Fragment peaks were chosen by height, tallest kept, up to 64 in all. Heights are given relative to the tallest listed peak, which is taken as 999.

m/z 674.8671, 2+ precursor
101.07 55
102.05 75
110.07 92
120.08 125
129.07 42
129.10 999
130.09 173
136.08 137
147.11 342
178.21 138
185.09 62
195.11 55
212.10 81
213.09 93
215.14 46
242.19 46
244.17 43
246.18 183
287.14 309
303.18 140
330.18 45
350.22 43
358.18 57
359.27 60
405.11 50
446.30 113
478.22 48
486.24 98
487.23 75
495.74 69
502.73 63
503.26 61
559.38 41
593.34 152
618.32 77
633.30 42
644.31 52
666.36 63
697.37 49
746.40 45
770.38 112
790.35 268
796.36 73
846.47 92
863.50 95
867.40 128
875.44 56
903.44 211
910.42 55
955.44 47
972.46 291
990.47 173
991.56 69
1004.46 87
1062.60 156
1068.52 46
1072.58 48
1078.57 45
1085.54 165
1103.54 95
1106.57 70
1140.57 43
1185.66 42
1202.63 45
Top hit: N[Deamidated]PFEISTISIVK
Assignment confidence: highly likely
Lower-ranked matches: n/a
Mods: deamidation on N1 | Elemental formula: C62H101N13O20 | Calculated monoisotopic mass: 1347.7286 Da | Backbone bonds with an ion: 6 of 11
Peak identities:
101.07 55 ?
102.05 75 E immonium
110.07 92 ?
120.08 125 F immonium
129.07 42 ?
129.10 999 y_1-H2O
130.09 173 y_1-NH3
136.08 137 ?
147.11 342 y_1
178.21 138 ?
185.09 62 a_2
195.11 55 ?
212.10 81 ?
213.09 93 b_2
215.14 46 ?
242.19 46 ?
244.17 43 ?
246.18 183 y_2
287.14 309 ?
303.18 140 ?
330.18 45 ?
350.22 43 ?
358.18 57 ?
359.27 60 y_3
405.11 50 ?
446.30 113 y_4
478.22 48 ?
486.24 98 ?
487.23 75 ?
495.74 69 ?
502.73 63 ?
503.26 61 ?
559.38 41 y_5
593.34 152 ?
618.32 77 ?
633.30 42 ?
644.31 52 ?
666.36 63 parent-NH3(2+)
697.37 49 ?
746.40 45 ?
770.38 112 ?
790.35 268 b_7
796.36 73 ?
846.47 92 ?
863.50 95 ?
867.40 128 ?
875.44 56 a_8
903.44 211 b_8
910.42 55 ?
955.44 47 ?
972.46 291 b_9-H2O
990.47 173 b_9
991.56 69 ?
1004.46 87 ?
1062.60 156 ?
1068.52 46 ?
1072.58 48 ?
1078.57 45 ?
1085.54 165 b_10-H2O
1103.54 95 b_10
1106.57 70 ?
1140.57 43 ?
1185.66 42 ?
1202.63 45 b_11

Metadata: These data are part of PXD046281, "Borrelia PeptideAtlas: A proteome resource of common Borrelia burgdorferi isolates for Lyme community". Source organism: Borreliella burgdorferi.